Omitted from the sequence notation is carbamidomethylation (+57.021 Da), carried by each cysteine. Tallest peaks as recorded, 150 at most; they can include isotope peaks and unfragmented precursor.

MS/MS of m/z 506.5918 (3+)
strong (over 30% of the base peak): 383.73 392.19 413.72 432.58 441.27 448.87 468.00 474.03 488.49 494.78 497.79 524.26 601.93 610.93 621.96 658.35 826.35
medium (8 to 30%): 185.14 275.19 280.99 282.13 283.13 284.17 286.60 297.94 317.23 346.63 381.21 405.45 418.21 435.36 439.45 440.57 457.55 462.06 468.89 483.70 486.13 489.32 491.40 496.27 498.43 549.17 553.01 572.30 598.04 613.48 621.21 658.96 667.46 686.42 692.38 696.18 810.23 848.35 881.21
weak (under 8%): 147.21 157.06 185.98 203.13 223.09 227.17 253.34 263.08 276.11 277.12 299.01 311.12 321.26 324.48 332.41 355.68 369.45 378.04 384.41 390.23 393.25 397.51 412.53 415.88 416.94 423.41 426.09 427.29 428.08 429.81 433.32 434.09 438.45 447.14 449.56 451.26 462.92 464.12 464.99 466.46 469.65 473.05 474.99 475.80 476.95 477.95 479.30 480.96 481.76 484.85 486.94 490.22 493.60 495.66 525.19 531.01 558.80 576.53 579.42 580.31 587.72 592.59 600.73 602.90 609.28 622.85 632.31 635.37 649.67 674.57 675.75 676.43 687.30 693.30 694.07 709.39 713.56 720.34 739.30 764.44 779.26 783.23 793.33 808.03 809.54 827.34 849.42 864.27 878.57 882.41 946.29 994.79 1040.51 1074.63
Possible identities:
- LALPEPAS(+79.97)SPTVQK [medium, 65%]
- LALPEPASS(+79.97)PTVQK [very low, 35%]
Organism: Arabidopsis thaliana
Fragment assignments (best match):
497.79	y9^2
474.03	precursor-98^3
610.93	y11^2
413.72	y7^2
448.87	y9-98^2 or y8^2
826.35	y7
524.26	b5
346.63	b7^2
686.42	b13^2
667.46	y12^2
692.38	b7
613.48	b12-18^2
185.14	b2
621.21	b6
572.30	y5
496.27	a5
275.19	y2
381.21	b8-98^2
693.30	b7 isotope
525.19	b5 isotope
827.34	y7 isotope

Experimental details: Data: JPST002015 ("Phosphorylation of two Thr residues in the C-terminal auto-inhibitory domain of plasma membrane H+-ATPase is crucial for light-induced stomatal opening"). The sample is from Arabidopsis thaliana. The sample: material: guard cell protoplasts; extract: phosphopeptides (HAMMOC enrichment). Enzyme used for proteolysis: trypsin. Acquired on LTQ Orbitrap. Fragment masses are of low resolution, good to about 0.5 m/z.